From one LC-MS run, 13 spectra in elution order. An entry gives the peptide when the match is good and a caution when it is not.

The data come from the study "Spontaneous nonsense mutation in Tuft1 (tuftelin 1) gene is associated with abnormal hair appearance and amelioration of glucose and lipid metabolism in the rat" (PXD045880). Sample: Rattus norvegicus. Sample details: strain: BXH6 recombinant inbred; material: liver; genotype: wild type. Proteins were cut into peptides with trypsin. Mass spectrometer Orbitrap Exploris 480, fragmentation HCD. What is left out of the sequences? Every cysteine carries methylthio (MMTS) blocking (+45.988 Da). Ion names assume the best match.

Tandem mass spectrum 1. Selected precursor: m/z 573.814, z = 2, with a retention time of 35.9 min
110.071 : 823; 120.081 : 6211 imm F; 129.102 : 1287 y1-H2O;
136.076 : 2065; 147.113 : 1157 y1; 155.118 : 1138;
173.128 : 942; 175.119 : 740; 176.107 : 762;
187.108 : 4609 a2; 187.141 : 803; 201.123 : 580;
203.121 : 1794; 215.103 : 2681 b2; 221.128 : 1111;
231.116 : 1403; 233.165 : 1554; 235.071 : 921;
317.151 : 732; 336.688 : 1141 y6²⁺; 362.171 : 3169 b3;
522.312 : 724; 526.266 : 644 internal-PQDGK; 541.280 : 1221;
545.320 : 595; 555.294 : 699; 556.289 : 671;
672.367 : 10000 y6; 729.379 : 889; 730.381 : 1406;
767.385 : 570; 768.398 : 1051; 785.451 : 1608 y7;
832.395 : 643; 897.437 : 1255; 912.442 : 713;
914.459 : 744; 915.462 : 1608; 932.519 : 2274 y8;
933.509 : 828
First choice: DVFIPQDGKK - 0.90
Modified residues: none; Cleavages seen: 4 of 9

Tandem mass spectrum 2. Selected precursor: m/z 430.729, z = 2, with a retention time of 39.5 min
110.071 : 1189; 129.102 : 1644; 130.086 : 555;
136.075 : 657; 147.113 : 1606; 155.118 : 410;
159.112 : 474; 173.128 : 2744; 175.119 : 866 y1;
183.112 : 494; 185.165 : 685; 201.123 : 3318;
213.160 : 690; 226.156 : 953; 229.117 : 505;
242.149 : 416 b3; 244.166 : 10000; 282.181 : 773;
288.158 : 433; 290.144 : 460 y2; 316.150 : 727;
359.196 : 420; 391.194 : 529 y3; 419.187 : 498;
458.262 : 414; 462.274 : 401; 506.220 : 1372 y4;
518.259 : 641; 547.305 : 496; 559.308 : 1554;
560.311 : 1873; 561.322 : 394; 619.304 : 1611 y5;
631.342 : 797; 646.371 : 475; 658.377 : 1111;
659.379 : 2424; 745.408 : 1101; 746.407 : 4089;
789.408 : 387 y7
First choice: AGLLDTDR - 0.90
Modified residues: none; Cleavages seen: 6 of 7

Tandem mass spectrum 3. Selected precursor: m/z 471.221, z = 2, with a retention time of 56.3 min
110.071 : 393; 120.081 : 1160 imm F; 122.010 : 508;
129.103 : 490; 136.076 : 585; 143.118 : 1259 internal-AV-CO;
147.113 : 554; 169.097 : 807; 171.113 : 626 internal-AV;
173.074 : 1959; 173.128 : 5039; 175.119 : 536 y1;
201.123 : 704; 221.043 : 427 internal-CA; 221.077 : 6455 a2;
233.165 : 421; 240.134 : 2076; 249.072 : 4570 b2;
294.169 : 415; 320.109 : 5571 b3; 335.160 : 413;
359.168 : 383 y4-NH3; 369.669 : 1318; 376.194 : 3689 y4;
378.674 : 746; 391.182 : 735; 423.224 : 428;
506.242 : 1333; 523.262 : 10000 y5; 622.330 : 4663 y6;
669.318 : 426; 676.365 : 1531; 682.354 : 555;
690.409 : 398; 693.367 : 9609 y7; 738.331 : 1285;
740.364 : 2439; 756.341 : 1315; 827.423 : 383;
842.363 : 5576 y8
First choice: VCAVFGGSR - 0.99
Modified residues: only the fixed ones; Cleavages seen: 6 of 8; Protein: 3-oxoacyl-[acyl-carrier-protein] reductase (Cbr4, Q7TS56); Residues: 4-12; Protein's organism: Rattus norvegicus

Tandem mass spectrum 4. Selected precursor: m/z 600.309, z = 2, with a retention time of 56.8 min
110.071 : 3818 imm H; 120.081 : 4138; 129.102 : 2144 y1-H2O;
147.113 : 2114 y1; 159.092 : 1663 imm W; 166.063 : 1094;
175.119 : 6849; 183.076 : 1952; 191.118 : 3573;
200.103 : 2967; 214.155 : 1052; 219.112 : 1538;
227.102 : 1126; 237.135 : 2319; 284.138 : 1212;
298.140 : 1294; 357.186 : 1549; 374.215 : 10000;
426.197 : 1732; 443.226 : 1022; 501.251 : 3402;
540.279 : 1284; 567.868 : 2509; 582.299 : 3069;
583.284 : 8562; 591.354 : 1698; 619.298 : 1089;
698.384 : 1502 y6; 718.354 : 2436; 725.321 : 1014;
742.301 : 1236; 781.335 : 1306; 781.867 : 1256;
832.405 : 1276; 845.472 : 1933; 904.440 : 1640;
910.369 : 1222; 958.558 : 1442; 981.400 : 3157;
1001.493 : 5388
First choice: DSWIHITEAK - 0.60 or something unlisted - 0.40

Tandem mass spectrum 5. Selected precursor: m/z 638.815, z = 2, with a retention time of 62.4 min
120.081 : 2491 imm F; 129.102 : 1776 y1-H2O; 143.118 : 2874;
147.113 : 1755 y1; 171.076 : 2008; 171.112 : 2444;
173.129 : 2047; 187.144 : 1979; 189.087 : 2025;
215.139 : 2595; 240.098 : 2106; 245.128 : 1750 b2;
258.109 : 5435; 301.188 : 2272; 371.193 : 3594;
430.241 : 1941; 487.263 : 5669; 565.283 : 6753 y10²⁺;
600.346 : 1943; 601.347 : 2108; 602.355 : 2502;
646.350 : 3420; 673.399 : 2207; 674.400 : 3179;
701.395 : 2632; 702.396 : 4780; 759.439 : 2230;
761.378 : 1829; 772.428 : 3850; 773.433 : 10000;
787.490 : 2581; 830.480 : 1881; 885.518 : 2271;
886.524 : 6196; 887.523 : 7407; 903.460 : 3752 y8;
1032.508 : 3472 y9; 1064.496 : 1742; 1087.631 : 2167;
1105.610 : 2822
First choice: FPEGPTEQLMK - 0.90
Modified residues: none; Cleavages seen: 4 of 10; Protein: Bifunctional epoxide hydrolase 2 (Ephx2, P80299); Residues: 45-55; Protein's organism: Rattus norvegicus

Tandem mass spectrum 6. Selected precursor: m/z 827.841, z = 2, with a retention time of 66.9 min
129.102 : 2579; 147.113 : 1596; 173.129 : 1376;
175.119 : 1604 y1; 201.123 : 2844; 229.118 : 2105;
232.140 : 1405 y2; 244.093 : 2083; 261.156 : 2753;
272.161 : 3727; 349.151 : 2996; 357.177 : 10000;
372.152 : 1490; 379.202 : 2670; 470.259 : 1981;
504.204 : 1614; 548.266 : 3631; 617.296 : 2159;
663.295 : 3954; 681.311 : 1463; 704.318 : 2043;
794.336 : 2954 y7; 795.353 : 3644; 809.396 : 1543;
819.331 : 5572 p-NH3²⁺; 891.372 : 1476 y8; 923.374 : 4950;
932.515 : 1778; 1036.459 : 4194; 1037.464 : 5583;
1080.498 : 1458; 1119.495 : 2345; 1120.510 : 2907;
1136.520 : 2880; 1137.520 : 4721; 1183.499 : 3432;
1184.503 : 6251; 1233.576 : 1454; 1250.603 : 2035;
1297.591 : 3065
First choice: REECSIPVCGQEGR - 0.90
Modified residues: only the fixed ones; Cleavages seen: 4 of 13; Protein: Prothrombin (F2, P18292); Residues: 179-192; Protein's organism: Rattus norvegicus
Looks chimeric with: IDQLM(+15.99)IEMDGTENK [z=2] - y1 at 147.113 | b2 at 229.118 | y2 at 261.156 | b3 at 357.177 | b4 at 470.259 | y5 at 548.266 | b5 at 617.296 | y6 at 663.295 | y8 at 923.374 | y9 at 1036.459 | y10 at 1183.499

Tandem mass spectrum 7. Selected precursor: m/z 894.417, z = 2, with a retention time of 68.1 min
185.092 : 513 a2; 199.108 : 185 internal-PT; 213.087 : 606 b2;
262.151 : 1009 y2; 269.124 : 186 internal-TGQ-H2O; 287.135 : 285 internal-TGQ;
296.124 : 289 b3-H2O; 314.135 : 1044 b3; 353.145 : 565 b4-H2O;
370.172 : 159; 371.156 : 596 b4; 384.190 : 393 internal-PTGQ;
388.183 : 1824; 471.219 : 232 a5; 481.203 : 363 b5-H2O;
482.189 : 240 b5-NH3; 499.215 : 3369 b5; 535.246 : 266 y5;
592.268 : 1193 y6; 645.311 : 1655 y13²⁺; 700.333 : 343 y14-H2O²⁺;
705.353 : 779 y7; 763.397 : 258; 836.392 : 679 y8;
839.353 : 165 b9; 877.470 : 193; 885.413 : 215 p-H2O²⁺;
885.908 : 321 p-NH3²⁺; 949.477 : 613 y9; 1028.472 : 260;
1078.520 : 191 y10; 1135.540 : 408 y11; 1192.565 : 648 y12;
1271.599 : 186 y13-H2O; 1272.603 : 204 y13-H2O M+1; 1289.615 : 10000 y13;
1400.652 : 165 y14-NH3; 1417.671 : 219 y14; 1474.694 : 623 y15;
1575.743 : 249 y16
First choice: DPTGQPGGELMLGGTDSR - 0.99
Modified residues: none; Cleavages seen: 13 of 17; Protein: Cathepsin D (Ctsd, P24268); Residues: 231-248; Protein's organism: Rattus norvegicus

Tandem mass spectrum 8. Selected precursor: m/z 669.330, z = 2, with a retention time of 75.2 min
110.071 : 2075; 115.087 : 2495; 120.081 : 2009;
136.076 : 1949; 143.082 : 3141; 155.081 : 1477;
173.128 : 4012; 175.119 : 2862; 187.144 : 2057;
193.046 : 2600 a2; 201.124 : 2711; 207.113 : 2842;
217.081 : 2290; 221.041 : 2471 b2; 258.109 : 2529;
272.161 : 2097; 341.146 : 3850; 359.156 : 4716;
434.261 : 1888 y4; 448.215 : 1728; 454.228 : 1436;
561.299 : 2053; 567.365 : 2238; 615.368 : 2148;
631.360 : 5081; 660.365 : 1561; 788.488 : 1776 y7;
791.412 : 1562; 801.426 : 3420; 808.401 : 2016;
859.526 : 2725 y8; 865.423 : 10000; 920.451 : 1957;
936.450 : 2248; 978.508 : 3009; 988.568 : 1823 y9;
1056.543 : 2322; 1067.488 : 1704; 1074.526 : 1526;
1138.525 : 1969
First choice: CAEEAQLISSLK - 0.90
Modified residues: only the fixed ones; Cleavages seen: 5 of 11; Protein: Epidermal growth factor receptor pathway substrate 15 (Eps15, A0A8I5YC99); Residues: 455-466; Protein's organism: Rattus norvegicus

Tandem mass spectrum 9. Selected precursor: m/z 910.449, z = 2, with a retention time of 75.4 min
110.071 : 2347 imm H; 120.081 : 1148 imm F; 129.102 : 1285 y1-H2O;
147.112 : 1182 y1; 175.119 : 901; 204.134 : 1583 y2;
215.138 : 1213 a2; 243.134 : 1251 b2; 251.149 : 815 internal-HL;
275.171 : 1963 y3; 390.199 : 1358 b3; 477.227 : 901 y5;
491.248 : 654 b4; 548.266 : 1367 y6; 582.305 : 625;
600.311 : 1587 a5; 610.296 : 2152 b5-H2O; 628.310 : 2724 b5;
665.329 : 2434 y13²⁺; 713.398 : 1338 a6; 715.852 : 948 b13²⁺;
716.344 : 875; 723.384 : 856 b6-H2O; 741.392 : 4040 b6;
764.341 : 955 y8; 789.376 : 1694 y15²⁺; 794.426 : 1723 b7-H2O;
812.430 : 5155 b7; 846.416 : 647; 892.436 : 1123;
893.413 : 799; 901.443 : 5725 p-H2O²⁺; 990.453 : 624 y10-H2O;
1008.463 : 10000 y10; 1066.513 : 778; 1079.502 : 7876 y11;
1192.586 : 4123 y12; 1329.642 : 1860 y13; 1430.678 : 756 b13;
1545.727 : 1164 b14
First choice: EIFTHLAPFSEASDAGK - 0.99
Modified residues: none; Cleavages seen: 13 of 16

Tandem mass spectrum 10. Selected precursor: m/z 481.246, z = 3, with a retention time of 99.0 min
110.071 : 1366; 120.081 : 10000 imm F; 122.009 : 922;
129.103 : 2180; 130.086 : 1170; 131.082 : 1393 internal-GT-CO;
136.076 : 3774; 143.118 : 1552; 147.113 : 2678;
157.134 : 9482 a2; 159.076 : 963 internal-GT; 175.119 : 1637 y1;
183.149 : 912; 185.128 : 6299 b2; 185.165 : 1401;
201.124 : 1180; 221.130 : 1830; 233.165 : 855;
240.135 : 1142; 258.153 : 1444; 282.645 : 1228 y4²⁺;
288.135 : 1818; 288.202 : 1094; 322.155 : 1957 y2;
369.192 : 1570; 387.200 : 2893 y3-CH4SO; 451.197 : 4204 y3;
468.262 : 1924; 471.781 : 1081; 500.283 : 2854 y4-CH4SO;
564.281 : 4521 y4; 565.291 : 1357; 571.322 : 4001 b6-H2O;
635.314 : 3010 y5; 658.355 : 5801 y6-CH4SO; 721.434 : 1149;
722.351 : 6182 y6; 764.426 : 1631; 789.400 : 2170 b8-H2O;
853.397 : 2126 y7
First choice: ALVGTFMSALEM(+15.99)R - 0.99
Modified residues: oxidation on M12; Cleavages seen: 8 of 12; Protein: Triokinase/FMN cyclase (Tkfc, Q4KLZ6); Residues: 298-310; Protein's organism: Rattus norvegicus

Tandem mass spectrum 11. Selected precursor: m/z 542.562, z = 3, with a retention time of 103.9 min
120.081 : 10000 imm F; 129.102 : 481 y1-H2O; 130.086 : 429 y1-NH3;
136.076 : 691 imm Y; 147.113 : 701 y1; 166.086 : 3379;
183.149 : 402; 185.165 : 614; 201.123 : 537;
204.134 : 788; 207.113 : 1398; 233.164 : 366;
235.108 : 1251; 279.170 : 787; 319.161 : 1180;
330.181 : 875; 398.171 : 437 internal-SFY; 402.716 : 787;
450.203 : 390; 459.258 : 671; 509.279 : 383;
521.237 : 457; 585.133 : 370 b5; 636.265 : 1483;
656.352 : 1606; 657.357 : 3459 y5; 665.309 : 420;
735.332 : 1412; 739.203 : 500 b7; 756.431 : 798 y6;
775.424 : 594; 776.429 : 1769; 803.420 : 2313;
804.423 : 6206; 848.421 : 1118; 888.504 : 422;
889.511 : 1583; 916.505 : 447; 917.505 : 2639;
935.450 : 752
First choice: QCTGCPGMVSFYIK - 0.90
Modified residues: only the fixed ones; Cleavages seen: 5 of 13; Protein: Cystathionine gamma-lyase (Cth, P18757); Residues: 305-318; Protein's organism: Rattus norvegicus

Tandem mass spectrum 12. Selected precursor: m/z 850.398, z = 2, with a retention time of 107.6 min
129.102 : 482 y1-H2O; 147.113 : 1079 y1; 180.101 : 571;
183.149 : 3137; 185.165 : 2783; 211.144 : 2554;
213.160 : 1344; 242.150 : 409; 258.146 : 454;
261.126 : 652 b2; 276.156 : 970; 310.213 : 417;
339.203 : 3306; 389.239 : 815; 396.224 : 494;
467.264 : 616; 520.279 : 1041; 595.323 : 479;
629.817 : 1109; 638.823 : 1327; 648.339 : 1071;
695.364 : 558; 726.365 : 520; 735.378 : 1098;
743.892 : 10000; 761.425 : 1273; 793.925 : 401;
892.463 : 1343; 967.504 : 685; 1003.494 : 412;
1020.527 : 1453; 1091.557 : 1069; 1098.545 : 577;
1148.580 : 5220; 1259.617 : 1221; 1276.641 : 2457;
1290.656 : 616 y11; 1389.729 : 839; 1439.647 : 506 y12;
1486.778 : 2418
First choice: LM(+15.99)CPQEIVDYIADK - 0.60 or something unlisted - 0.40
Looks chimeric with: IVPLQGAQMLQMLEK [z=2] - b2 at 213.160 | y2 at 276.156 | b3 at 310.213 | y3 at 389.239 | y4 at 520.279 | y5 at 648.339 | y6 at 761.425 | y7 at 892.463 | y8 at 1020.527 | y9 at 1091.557 | y10 at 1148.580 | y11 at 1276.641 | y12 at 1389.729 | y13 at 1486.778

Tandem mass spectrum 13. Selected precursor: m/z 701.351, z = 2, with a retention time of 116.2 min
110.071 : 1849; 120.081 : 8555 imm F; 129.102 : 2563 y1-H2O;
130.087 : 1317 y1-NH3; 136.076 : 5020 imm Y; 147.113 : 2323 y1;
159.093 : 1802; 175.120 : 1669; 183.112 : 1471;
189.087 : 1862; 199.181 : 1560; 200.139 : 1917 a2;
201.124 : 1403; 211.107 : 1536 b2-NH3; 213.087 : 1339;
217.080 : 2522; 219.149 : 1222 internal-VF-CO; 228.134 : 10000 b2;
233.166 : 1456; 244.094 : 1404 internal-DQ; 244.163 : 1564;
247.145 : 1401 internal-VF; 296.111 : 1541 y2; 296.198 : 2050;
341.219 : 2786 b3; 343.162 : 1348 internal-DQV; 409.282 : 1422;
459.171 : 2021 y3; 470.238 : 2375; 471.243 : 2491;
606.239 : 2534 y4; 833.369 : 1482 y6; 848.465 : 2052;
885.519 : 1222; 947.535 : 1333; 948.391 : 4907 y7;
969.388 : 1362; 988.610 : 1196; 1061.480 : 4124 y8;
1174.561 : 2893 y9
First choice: LNLLDQVFYCK - 0.99
Modified residues: only the fixed ones; Cleavages seen: 8 of 10; Protein: FYVE, RhoGEF and PH domain-containing protein 4 (Fgd4, O88387); Residues: 225-235; Protein's organism: Rattus norvegicus